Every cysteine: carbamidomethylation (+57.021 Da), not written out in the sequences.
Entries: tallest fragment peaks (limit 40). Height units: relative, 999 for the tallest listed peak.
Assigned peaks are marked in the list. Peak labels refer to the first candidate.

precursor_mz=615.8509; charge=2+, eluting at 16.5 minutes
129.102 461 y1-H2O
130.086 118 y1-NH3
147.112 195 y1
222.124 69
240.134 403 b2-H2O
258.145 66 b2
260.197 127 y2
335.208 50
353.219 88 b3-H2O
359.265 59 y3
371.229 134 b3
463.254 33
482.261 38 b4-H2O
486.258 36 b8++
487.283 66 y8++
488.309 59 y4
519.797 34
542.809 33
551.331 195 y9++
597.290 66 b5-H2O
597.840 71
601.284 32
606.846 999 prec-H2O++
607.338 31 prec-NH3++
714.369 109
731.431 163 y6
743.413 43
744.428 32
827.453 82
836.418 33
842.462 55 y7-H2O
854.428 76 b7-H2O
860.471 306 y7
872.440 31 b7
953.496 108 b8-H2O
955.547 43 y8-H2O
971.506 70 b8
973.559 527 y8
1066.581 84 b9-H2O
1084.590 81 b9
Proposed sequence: EKLEDKEVLK
Reliability: 0.99
Modified residues: none
Formula: C54H95N13O19
Calculated monoisotopic mass: 1229.6867 Da
Share of listed intensity explained: 88%
Cleavages seen: 8 of 9
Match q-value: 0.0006
Protein match: 30S ribosomal protein S31, chloroplastic (KIW84_076719, A0A9D4VYL0)
Stretches of unproven order: D5-K6

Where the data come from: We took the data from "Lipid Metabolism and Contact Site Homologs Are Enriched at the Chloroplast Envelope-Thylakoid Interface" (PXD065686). The material is from Lathyrus oleraceus. The sample: material: chloroplast membrane fraction; extract: sucrose gradient membrane fraction, in-gel tryptic digest. The protein sample was treated with trypsin for digestion. The instrument used was Orbitrap Eclipse.